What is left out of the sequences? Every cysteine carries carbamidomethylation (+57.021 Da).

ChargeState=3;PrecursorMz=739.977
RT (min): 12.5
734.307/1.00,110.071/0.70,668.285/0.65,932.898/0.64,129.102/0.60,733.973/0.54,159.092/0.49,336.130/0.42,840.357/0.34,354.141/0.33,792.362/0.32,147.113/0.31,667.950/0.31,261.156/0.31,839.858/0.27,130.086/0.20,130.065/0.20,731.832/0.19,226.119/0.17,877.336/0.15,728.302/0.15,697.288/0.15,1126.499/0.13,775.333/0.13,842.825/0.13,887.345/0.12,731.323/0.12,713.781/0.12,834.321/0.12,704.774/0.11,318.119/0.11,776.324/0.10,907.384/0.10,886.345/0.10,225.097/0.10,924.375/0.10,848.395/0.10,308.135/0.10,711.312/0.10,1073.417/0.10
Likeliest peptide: ESHWEENRNEN[Deamidated]SGNSWNK, probability 85% / ESHWEENRN[Deamidated]ENSGNSWNK, probability 5% / ESHWEEN[Deamidated]RNENSGNSWNK, probability 5%
Positional isomers that this scan does not fully resolve.
PTMs: deamidation on N11 | Formula: C91H128N30O36 | Calculated mass: 2216.9108 Da | Explained intensity: 82% | Protein match: Protein SCAF11 (SCAF11, Q99590)
Matched peaks (first sequence): {"147.113": "y_1", "261.156": "y_2", "792.362": "y_7", "907.384": "y_8", "775.333": "y_13²⁺", "839.858": "y_14²⁺", "932.898": "y_15²⁺", "667.950": "y_16³⁺", "354.141": "b_3", "713.781": "b_11²⁺", "842.825": "b_14²⁺", "886.345": "b_15²⁺", "129.102": "y_1-H2O", "130.086": "y_1-NH3", "924.375": "y_15-NH3²⁺", "336.130": "b_3-H2O", "704.774": "b_11-H2O²⁺", "834.321": "b_14-NH3²⁺", "877.336": "b_15-H2O²⁺", "733.973": "prec-H2O³⁺", "734.307": "prec-NH3³⁺", "225.097": "int. SH", "110.071": "immonium H", "159.092": "immonium W", "668.285": "y_16³⁺+i", "840.357": "y_14²⁺+i"}

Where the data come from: This one is from Homo sapiens. Sample conditions: method: Q Exactive, LC-MS/MS. Protease used: trypsin. Fragmentation was carried out by HCD.